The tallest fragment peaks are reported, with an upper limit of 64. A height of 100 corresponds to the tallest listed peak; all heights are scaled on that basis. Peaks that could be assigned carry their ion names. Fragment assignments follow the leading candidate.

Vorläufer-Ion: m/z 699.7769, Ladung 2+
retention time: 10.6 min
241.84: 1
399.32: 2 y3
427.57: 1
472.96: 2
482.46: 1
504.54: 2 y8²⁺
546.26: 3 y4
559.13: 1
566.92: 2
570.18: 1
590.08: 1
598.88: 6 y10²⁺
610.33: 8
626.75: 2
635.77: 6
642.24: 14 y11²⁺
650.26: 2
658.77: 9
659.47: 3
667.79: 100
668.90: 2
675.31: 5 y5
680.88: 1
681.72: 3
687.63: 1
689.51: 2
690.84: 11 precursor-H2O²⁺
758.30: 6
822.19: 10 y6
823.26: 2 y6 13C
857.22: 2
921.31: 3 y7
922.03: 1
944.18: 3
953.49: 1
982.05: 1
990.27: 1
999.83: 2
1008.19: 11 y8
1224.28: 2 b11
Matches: {"DSGMSVM(+15.99)EM(+15.99)SHR": "high"}
Modified residues: oxidation on M7 and oxidation on M9
Calculated mass: 1397.5374 Da
Precursor mass error: +1.3 ppm
Matched intensity: 30%
Bond coverage: 9 of 11
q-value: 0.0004
Protein's organism: Trichococcus patagoniensis
Order not shown by the fragments: G3-M4, S10-H11

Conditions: The sample under study is from Trichococcus patagoniensis. enzyme=trypsin. For these measurements the instrument was LTQ Orbitrap and fragmentation was done by CID. Low-resolution MS/MS; allow 0.5 m/z on fragment masses.